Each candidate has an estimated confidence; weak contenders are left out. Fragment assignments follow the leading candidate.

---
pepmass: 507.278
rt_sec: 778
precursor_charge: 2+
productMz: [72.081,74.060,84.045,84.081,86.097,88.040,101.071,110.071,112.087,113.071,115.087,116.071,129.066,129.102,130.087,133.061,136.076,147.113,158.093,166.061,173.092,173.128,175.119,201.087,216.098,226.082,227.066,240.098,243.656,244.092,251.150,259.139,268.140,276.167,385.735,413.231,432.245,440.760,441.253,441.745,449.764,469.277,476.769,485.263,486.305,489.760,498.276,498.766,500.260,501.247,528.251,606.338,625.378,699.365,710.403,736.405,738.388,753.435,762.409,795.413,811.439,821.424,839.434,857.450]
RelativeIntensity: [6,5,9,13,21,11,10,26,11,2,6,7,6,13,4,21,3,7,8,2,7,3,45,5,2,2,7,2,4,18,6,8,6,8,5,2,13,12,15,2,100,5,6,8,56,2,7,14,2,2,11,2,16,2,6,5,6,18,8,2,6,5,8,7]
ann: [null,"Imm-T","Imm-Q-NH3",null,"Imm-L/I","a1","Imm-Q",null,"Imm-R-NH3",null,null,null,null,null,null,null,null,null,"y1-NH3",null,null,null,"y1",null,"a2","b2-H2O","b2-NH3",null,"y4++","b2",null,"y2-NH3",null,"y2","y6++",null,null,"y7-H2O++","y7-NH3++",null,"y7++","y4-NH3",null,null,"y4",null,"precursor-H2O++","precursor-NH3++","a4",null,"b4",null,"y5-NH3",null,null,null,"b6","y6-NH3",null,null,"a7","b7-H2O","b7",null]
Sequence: DQQRPLTR
How sure: near certain, 99%
PTMs: none
Formula: C41H72N16O14
Monoisotopic mass: 1012.5414 Da
Matched intensity: 68%
Bond coverage: 5 of 7
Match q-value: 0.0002
Protein: ARRB (MEDL_37092, A0A8S3SZS6)
Species: Mytilus edulis
Precursor neutral mass: 1012.541 Da
Residues the ladder does not order: Q3-R4, P5-L6

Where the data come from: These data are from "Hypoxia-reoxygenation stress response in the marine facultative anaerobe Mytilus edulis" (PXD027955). The analysed material came from Mytilus edulis. Conditions of this sample: material: digestive gland mitochondria; extract: phosphoprotein enrichment; treatment: hypoxia-reoxygenation (10 min anoxia, 15 min reoxygenation). Enzyme used for proteolysis: trypsin. Tandem mass spectra were obtained on Q Exactive.